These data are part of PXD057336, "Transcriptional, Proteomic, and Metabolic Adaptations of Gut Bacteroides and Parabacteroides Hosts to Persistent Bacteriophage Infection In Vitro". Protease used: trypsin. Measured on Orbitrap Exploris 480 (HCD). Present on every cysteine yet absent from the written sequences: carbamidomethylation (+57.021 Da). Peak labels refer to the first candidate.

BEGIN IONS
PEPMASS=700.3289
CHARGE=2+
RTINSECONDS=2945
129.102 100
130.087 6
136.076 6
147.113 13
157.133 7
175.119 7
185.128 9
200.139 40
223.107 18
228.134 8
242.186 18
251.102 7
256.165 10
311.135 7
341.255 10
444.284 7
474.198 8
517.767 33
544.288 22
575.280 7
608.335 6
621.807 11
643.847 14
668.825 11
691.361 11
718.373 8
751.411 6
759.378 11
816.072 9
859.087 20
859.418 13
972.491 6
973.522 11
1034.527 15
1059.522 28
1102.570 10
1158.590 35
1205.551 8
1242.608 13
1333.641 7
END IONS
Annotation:
y1: 175.119
y6: 751.411
y9: 1034.527
y9^2: 517.767
y10^2: 575.280
b2: 251.102
a2: 223.107
Imm-Y: 136.076
Matches:
1) SYDPADYKIGDR (fairly confident)
Modifications: none | Elemental formula: C61H90N16O22 | Calculated monoisotopic mass: 1398.6416 Da | Error: +1.2 ppm | Share of listed intensity explained: 17% | Bond coverage: 4 of 11 | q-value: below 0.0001 | Observed mass: 1398.643 Da | Residues whose order the peaks leave open: S1-Y2, P4-D6, Y7-D11
Probably mixed in: IKVSNVNTPNWK [z=2] - y1 147.113, b2 242.186, b3 341.255, y4 544.288, y6 759.378, y8 972.491, y9 1059.522, y10 1158.590